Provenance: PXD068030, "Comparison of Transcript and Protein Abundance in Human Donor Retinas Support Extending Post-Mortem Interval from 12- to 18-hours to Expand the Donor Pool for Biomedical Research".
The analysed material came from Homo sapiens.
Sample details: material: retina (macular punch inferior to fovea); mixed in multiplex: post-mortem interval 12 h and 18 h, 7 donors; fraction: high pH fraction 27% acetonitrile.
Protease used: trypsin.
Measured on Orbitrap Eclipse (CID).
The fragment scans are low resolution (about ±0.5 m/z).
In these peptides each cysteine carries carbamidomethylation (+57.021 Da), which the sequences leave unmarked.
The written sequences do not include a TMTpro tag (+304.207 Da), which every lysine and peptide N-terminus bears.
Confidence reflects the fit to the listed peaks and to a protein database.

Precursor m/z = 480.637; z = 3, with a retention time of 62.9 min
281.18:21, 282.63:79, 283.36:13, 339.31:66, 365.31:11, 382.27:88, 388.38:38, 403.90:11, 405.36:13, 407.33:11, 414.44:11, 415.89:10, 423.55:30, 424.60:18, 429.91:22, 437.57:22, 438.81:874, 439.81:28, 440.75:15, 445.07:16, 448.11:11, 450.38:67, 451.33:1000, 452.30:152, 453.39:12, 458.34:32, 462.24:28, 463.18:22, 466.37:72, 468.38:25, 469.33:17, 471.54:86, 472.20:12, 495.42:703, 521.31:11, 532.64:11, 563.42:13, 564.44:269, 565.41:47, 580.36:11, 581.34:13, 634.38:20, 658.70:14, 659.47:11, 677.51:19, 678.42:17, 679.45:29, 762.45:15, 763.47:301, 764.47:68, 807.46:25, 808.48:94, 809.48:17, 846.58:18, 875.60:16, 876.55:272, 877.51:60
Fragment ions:
m/z 451.33: y1
m/z 564.44: y2
m/z 339.31: y3^2+
m/z 634.38: b3
m/z 763.47: b4
m/z 382.27: b4^2+
m/z 876.55: b5
m/z 438.81: b5^2+
m/z 495.42: b6^2+
m/z 429.91: b5-H2O^2+
m/z 452.30: y1 13C
m/z 565.41: y2 13C
m/z 764.47: b4 13C
m/z 877.51: b5 13C
Top hit: SELELLK
Confidence in the match: likely, 65%
Other possibilities: LTDEIIK, unlikely, 10%; none of these, unlikely, 25%
The fragments do not clearly separate these candidates.